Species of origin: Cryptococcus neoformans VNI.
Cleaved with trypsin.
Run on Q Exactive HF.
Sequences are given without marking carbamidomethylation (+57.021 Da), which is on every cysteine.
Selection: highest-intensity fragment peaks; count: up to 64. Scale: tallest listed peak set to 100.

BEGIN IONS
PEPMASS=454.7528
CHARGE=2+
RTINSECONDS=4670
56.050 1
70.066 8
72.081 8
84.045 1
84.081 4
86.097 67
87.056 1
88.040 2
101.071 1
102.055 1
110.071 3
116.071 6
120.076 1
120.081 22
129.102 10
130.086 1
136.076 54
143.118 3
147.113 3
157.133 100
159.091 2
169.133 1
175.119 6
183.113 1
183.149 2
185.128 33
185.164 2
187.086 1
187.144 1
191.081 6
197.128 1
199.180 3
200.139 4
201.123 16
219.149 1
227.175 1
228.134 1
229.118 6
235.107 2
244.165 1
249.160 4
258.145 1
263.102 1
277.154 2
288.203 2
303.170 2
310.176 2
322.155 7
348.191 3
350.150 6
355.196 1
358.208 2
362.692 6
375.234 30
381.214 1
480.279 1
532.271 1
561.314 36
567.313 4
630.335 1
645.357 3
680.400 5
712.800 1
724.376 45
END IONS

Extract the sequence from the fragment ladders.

Charge 2+ and m/z 454.7528 put the neutral mass of the precursor at 907.491 Da.

From a start of water plus a proton (19.018), the y ions read from the C-terminal end:
y1 175.119: +156.101 = R
y2 288.203: +113.084 = L/I
y3 375.234: +87.031 = S
y4 561.314: +186.080 = W
y5 724.376: +163.062 = Y
MH+ exceeds the last y ion by 184.12, corresponding to a gap, perhaps A + L/I

From a start of one proton (1.007), the b ions read from the N-terminal end:
b2 185.128: +184.121 = a gap, perhaps A + L/I
b3 348.191: +163.063 = Y

Together the steps give (184.121 Da)YWSLR, with each open stretch written as its mass. Mass does not tell L from I, so L stands for either.

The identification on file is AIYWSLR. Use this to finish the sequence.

- AI: calculated 184.121, observed 184.121
Its calculated mass is 907.492 Da, and the precursor gives 907.491.

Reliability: highly likely, 95%
Fragment matches: 86.10 (immonium L/I); 136.08 (immonium Y); 157.13 (a2); 159.09 (immonium W); 175.12 (y1); 183.11 (int. SL-H2O); 185.13 (b2); 201.12 (int. SL); 249.16 (int. IY-CO); 277.15 (int. IY); 288.20 (y2); 322.16 (int. YW-CO); 348.19 (b3); 350.15 (int. YW); 358.21 (y3-NH3); 362.69 (y5 2+); 375.23 (y3); 561.31 (y4); 724.38 (y5)